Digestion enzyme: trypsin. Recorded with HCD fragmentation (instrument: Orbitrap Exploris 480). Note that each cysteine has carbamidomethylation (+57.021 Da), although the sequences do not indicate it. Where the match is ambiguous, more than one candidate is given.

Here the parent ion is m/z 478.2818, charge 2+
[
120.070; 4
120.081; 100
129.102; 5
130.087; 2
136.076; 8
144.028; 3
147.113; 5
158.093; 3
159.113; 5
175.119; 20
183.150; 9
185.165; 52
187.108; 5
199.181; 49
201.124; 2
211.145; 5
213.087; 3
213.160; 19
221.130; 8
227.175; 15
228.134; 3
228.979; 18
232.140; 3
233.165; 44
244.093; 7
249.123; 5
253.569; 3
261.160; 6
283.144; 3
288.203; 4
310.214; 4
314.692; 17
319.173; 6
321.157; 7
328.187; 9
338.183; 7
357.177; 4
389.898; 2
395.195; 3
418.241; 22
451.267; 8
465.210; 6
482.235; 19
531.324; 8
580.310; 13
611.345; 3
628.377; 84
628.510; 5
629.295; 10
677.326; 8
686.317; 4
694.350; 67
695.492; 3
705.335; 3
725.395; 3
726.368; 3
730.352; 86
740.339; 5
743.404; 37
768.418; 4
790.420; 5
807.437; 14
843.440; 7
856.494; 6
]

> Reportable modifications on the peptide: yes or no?
The answer is no.

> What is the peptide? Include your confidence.
VLDPISVGR (prob. 0.99)

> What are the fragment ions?
y(1)	175.119
y(2)	232.140
y(4)	418.241
y(5)	531.324
y(6)	628.377
y(6)^2	314.692
y(7)	743.404
y(8)	856.494
b(2)	213.160
b(3)	328.187
y(1)-17	158.093
y(6)-17	611.345
y(7)-18	725.395
a(2)	185.165

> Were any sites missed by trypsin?
There are none.

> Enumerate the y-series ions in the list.
y1, y2, y4, y5, y6, y7 and y8.